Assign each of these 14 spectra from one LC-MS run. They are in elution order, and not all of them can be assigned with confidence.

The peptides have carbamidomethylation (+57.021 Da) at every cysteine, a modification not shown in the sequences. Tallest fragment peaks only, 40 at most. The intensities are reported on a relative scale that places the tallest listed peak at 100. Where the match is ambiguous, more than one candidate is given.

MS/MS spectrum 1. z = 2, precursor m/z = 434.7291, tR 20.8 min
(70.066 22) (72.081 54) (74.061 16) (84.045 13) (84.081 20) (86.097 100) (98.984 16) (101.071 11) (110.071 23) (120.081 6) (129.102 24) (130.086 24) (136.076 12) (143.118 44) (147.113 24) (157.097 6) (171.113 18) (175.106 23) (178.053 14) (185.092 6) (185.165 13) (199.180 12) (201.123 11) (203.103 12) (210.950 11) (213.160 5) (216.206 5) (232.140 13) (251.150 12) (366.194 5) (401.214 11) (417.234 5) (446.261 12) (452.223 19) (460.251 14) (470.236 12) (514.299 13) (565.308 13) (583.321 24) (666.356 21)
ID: TTTLNYR
ID confidence: 40%
Marked peaks:
74.061 → a1
86.097 → imm(L/I)
136.076 → imm(Y)
175.106 → a2
185.092 → b2-H2O
203.103 → b2
417.234 → b4
452.223 → y3
565.308 → y4
666.356 → y5

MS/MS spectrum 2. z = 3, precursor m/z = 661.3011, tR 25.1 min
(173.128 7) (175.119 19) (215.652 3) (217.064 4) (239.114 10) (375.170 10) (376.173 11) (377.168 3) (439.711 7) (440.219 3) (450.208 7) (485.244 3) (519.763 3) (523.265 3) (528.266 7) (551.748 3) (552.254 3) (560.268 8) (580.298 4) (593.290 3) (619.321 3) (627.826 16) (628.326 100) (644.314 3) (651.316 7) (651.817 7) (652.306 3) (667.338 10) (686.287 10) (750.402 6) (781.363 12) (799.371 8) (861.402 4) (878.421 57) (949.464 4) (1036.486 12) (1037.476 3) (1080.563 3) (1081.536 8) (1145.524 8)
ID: HTASAW[Dioxidation]LM[Oxidation]SAPNSGPHNR
ID confidence: 90%
Explained intensity: 41%
Marked peaks:
175.119 → y1
239.114 → b2
439.711 → y8++
450.208 → b5-H2O
523.265 → y4
580.298 → y5
667.338 → y6
686.287 → b6
781.363 → y7
799.371 → b7
861.402 → y8-NH3
878.421 → y8
949.464 → y9
1036.486 → y10

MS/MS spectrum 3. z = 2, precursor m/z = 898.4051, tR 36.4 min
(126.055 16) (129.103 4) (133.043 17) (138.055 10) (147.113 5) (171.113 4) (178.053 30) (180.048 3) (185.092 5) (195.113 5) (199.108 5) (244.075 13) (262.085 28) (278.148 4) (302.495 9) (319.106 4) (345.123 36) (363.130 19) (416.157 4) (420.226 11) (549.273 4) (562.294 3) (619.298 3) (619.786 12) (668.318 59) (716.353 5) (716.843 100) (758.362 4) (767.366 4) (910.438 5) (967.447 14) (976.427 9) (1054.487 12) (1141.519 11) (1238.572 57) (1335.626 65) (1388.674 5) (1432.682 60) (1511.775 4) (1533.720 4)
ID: no peptide assigned

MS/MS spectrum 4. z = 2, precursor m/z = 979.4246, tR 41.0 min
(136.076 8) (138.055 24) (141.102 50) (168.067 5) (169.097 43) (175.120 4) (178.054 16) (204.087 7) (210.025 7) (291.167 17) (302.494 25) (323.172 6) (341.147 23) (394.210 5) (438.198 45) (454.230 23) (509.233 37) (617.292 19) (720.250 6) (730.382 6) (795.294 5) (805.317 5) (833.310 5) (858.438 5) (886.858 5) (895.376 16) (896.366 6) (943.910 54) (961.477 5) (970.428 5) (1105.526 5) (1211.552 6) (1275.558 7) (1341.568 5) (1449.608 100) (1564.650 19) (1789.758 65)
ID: APPQDPSCCSGALYYGSK
ID confidence: 99%
Explained intensity: 80%
Marked peaks:
136.076 → imm(Y)
141.102 → a2
169.097 → b2
291.167 → y3
323.172 → PPQ internal
341.147 → PQD internal
394.210 → b4
438.198 → PPQD internal
454.230 → y4
509.233 → b5
617.292 → y5
730.382 → y6
858.438 → y8
886.858 → y16-NH3++
895.376 → y16++
943.910 → y17++
970.428 → prec-H2O++
1341.568 → b13
1449.608 → y13
1564.650 → y14
1789.758 → y16

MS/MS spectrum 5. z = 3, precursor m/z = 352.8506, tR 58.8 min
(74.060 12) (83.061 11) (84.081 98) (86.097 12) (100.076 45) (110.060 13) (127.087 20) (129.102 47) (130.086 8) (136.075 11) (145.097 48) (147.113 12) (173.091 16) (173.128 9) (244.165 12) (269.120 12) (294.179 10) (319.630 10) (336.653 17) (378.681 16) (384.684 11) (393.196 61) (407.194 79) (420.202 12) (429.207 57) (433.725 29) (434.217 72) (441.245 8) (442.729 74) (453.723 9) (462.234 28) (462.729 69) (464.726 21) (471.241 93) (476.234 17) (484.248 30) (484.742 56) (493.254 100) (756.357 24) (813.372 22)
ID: not identified

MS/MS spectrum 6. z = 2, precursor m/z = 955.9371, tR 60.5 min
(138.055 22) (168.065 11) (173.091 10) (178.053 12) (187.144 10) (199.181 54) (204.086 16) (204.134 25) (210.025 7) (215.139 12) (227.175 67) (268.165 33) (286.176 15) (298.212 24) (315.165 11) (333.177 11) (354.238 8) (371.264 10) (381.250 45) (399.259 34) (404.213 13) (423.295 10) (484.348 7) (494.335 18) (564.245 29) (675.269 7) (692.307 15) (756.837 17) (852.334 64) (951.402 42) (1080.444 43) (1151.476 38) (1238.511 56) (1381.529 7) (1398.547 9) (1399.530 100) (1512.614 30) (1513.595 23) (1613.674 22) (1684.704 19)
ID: unknown

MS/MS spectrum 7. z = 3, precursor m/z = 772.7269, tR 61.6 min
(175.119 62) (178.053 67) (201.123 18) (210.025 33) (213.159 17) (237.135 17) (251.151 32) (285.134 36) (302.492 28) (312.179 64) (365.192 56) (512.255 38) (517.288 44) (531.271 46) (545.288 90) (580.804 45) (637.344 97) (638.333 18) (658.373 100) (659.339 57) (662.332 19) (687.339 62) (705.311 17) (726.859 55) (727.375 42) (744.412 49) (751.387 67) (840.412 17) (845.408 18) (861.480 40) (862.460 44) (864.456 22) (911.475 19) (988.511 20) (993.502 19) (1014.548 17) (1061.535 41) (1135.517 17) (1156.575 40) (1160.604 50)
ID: not identified

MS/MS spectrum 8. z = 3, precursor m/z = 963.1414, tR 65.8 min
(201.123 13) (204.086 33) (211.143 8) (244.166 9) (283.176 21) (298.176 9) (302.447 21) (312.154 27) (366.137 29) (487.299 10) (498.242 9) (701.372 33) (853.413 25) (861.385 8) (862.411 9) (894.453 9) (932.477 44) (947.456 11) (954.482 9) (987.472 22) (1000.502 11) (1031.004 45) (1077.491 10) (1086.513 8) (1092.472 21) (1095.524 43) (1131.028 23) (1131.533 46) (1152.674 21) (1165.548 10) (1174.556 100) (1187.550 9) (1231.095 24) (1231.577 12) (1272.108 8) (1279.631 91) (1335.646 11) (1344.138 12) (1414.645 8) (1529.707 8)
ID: VTEPISAESGEQ[Deamidated]VERVNEPSILEMSR
ID confidence: 50%
Not ruled out: VTEPISAESGEQVERVN[Deamidated]EPSILEMSR (35%)
Same sequence; the site is what is uncertain.
Marked peaks, taking the likeliest candidate:
201.123 → b2
211.143 → PI internal
298.176 → PIS internal
312.154 → b3-H2O
853.413 → y23+++
894.453 → y15++
932.477 → y8
987.472 → y17++
1031.004 → y18++
1086.513 → y19-H2O++
1095.524 → y19++
1131.028 → y20++
1131.533 → y20++ isotope
1165.548 → y21-H2O++
1174.556 → y21++
1231.095 → y22++
1279.631 → y23++
1335.646 → y24-NH3++
1344.138 → y24++

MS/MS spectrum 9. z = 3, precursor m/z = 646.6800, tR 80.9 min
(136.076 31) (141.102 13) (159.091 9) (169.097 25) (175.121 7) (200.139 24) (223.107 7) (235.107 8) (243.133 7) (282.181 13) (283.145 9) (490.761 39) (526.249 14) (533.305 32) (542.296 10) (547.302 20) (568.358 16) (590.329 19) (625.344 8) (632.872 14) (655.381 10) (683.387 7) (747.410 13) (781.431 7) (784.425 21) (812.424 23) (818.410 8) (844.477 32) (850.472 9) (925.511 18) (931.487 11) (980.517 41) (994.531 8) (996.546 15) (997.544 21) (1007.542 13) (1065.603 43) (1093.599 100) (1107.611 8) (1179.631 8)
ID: KN[Deamidated]QGILEFYGDDIALLK
ID confidence: 45%
Not ruled out: KNQ[Deamidated]GILEFYGDDIALLK (40%)
Same sequence; the site is what is uncertain.
Marked peaks, taking the likeliest candidate:
136.076 → imm(Y)
542.296 → b5
655.381 → b6
784.425 → b7
844.477 → y8
931.487 → b8
1007.542 → y9

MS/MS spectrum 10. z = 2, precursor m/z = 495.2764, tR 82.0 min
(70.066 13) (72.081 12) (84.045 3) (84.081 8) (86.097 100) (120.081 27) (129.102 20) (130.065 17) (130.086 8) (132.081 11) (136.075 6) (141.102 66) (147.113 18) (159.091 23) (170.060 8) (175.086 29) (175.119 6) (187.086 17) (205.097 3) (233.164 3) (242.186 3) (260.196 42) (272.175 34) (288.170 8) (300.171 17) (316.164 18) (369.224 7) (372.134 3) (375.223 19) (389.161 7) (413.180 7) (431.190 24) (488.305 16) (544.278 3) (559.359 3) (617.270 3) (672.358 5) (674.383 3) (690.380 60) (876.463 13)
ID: LWW[Oxidation]LDLK
ID confidence: 75%
Marked peaks:
84.081 → imm(K-NH3)
86.097 → imm(L/I)
129.102 → y1-H2O
130.086 → y1-NH3
147.113 → y1
159.091 → imm(W)
242.186 → y2-H2O
260.196 → y2
272.175 → a2
288.170 → W[Oxidation]L-CO internal
300.171 → b2
316.164 → W[Oxidation]L internal
375.223 → y3
389.161 → WW[Oxidation] internal
431.190 → W[Oxidation]LD internal
488.305 → y4
544.278 → W[Oxidation]LDL internal
617.270 → WW[Oxidation]LD internal
690.380 → y5
876.463 → y6

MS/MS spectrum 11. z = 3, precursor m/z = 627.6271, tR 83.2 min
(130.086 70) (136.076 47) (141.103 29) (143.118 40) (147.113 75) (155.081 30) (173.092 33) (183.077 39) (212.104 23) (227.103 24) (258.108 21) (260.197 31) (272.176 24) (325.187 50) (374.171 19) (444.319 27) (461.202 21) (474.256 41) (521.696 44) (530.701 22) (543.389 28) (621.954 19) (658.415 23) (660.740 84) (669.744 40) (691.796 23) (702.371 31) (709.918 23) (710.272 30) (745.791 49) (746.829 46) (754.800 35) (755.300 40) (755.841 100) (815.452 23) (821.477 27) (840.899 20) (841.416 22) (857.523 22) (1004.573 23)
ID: EAGIPEFYDYDVALIK with a potassium ion in place of a proton (+37.956 Da); the site is not settled
ID confidence: 90%
Marked peaks:
130.086 → y1-NH3
136.076 → imm(Y)
147.113 → y1
173.092 → a2
183.077 → b2-H2O
258.108 → b3
260.197 → y2
444.319 → y4
543.389 → y5
621.954 → prec-NH3+++
658.415 → y6
755.841 → y12++
821.477 → y7
840.899 → y14++

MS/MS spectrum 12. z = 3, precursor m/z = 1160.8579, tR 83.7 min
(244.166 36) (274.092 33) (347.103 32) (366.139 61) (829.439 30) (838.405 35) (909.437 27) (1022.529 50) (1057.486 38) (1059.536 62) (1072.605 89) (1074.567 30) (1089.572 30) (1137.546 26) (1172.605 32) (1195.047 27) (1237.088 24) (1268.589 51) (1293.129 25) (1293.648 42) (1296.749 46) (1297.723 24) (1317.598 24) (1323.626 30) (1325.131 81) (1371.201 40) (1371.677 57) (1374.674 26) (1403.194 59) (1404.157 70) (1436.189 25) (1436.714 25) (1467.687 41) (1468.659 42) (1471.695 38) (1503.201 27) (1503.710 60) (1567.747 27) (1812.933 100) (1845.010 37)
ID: GECQ[Deamidated]AEGVLFFQGDREWFWDLATGTM[Oxidation]KER
ID confidence: 70%
Not ruled out: GECQAEGVLFFQGDREWFWDLATGTM[Oxidation]KER at M+1 (25%)
A deamidated peptide is hard to tell from a heavier isotope of the unmodified one.
Marked peaks, taking the likeliest candidate:
347.103 → b3
838.405 → y7
909.437 → y8
1022.529 → y9
1057.486 → y17++
1137.546 → y10
1195.047 → y19++
1268.589 → y20++
1293.129 → y21-CH4SO++
1323.626 → y11
1325.131 → y21++
1374.674 → y22++
1403.194 → y23++
1467.687 → y24++
1503.201 → y25++
1503.710 → y25++ isotope
1567.747 → y26++

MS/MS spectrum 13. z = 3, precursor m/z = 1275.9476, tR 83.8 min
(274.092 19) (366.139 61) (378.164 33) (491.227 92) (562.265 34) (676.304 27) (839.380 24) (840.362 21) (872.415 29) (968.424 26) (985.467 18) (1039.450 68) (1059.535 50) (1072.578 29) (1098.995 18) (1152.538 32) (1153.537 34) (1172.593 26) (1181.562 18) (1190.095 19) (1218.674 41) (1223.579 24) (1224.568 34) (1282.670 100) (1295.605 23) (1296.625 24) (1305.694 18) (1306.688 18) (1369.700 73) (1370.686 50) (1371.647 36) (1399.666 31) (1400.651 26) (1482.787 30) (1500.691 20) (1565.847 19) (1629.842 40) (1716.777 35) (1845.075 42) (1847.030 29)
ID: FATTFYQ[Deamidated]HLADSKNDNDNIFLSPLSISTAFAM[Oxidation]TK
ID confidence: 15%
Not ruled out: FATTFYQHLADSKNDN[Deamidated]DNIFLSPLSISTAFAM[Oxidation]TK (15%); FATTFYQHLADSKN[Deamidated]DNDNIFLSPLSISTAFAM[Oxidation]TK (15%)
Same sequence; the site is what is uncertain.
Marked peaks, taking the likeliest candidate:
872.415 → y8
1098.995 → b19++
1181.562 → b10
1218.674 → y12-CH4SO
1282.670 → y12
1369.700 → y13
1482.787 → y14
1565.847 → y15-CH4SO
1629.842 → y15

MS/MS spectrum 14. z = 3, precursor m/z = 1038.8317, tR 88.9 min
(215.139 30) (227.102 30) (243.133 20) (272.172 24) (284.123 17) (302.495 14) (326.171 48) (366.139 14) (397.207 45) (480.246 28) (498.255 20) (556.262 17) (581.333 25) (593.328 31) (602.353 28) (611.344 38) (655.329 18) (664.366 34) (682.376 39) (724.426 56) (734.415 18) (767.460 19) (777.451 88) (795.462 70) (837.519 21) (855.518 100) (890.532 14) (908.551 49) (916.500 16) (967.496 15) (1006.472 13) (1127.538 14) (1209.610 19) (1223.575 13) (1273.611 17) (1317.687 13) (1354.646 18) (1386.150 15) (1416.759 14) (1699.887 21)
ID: ELTPEVLQEWLDELEEMM[Dioxidation]LVVHM[Oxidation]PR
ID confidence: 15%
Not ruled out: ELTPEVLQEWLDELEEM[Dioxidation]MLVVHM[Oxidation]PR (15%); ELTPEVLQEW[Dioxidation]LDELEEMMLVVHM[Oxidation]PR (5%)
Same sequence; the site is what is uncertain.
Marked peaks, taking the likeliest candidate:
215.139 → a2
243.133 → b2
272.172 → y2
326.171 → b3-H2O
556.262 → y4
655.329 → y5
1223.575 → y19++
1386.150 → y22++

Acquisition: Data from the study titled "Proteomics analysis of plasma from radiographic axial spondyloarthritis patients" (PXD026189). Biological source: Homo sapiens. Plasma depleted of six abundant proteins (Hu6 affinity cartridge), short SDS-PAGE migration, single band excised, trypsin digestion, label-free LC-MS/MS on Q Exactive HF. Sample details: material: depleted plasma; treatment: adalimumab; clinical group: axial spondyloarthritis, non-responder. Proteins were proteolysed with trypsin. MS/MS acquired on Q Exactive HF.